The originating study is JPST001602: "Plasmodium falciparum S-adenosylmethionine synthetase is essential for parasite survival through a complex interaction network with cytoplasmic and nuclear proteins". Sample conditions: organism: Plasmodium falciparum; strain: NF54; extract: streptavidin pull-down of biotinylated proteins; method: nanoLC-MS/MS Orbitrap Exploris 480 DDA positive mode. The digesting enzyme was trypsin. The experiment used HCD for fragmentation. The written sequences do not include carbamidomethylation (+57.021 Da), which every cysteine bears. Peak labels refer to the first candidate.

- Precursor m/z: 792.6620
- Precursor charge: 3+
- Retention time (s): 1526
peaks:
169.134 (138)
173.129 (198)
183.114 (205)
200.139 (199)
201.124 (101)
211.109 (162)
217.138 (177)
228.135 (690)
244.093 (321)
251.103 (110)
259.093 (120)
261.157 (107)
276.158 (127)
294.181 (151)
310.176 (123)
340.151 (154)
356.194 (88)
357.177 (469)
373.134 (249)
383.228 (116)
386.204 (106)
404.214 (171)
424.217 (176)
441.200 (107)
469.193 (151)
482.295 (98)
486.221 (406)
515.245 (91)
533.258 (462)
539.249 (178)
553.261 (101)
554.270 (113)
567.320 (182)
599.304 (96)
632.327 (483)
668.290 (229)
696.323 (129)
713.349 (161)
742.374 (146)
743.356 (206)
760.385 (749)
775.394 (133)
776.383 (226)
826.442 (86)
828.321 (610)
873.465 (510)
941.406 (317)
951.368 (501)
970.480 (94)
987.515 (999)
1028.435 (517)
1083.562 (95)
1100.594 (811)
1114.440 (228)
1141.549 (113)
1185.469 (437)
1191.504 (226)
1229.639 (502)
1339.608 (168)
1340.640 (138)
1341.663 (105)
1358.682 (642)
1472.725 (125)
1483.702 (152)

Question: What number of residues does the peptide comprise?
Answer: 19 residues in total.

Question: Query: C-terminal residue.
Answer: K (lysine).

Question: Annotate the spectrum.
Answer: 310.176 y2 +YK | 424.217 y3 +N | 539.249 y4 +D | 668.290 y5 +E | 828.321 y6 +C | 941.406 y7 +L | 1028.435 y8 +S | 1191.504 y9 +Y | 951.368 b8 | 1114.440 b9 +Y | 1185.469 b10 +A

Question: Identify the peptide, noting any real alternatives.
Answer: KEDFSNDDYAYSLCEDNYK
Confidence: confident, 99%